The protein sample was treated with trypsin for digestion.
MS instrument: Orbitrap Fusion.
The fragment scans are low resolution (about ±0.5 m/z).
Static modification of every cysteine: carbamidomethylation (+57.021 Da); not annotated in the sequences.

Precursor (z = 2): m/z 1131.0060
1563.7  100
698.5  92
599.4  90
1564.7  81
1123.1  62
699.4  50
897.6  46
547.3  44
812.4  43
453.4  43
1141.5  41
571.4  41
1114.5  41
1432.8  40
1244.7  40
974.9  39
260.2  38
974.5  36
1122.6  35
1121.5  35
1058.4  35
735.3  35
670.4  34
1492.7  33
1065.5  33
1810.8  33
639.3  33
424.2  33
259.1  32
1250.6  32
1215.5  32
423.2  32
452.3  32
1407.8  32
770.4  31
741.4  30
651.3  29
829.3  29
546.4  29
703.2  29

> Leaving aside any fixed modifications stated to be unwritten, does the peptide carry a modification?
None to report.

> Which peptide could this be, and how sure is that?
SGVAHFVAQNEYECMDYIK 0.99

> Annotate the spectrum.
260.2 (y(2)) | 423.2 (y(3)) | 829.3 (y(6)) | 1121.5 (y(8)) | 1250.6 (y(9)) | 1492.7 (y(11)) | 1563.7 (y(12)) | 452.3 (b(5)) | 599.4 (b(6)) | 698.5 (b(7)) | 897.6 (b(9)) | 1432.8 (b(13)) | 651.3 (y(5)-H2O) | 670.4 (a(7)) | 741.4 (a(8)) | 699.4 (b(7) M+1) | 1564.7 (y(12) M+1)

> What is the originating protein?
Carboxyl transferase (Nmar_0272, A9A340), residues 222 to 240.